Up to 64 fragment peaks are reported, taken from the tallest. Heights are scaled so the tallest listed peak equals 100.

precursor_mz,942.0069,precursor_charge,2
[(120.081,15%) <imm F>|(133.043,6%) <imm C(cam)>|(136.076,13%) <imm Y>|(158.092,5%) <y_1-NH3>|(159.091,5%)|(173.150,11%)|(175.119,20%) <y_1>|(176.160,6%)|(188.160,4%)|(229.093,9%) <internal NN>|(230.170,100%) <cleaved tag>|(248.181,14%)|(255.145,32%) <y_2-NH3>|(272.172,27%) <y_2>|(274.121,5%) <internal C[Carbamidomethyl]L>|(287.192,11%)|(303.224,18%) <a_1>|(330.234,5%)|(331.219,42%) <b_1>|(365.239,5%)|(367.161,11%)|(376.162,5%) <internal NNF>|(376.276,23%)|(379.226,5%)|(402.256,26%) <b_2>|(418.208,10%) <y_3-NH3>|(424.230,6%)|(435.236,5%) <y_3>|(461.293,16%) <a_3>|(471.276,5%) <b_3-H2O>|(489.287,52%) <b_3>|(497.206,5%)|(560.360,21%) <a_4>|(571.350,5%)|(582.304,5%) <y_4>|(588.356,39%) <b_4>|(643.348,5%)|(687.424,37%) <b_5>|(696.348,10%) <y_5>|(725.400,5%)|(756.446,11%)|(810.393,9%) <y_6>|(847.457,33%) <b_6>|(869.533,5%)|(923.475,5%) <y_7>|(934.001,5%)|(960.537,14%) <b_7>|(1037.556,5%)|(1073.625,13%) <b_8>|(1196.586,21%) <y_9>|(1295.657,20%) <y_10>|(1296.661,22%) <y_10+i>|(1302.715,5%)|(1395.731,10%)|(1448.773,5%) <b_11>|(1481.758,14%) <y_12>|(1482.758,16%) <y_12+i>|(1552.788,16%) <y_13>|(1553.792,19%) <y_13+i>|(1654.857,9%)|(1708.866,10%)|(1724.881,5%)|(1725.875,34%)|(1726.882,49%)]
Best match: [TMT6plex]-TASVVC[Carbamidomethyl]LLNNFYPR (confidence 0.99)
PTMs: a TMT 6/10/11-plex tag on the N-terminus and carbamidomethylation on C6; Molecular formula: C82[13C]4H136N21[15N]O23S; Calculated monoisotopic mass: 1881.9974 Da; Share of listed intensity explained: 73%; Backbone bonds with an ion: 13 of 13; Peptide ends: one end was not made by the enzyme; Order not fixed by the main ion series: none

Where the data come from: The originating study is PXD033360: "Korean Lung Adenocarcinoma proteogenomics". Sample organism: Homo sapiens. Proteolytic enzyme: trypsin. Acquired on Q Exactive with HCD.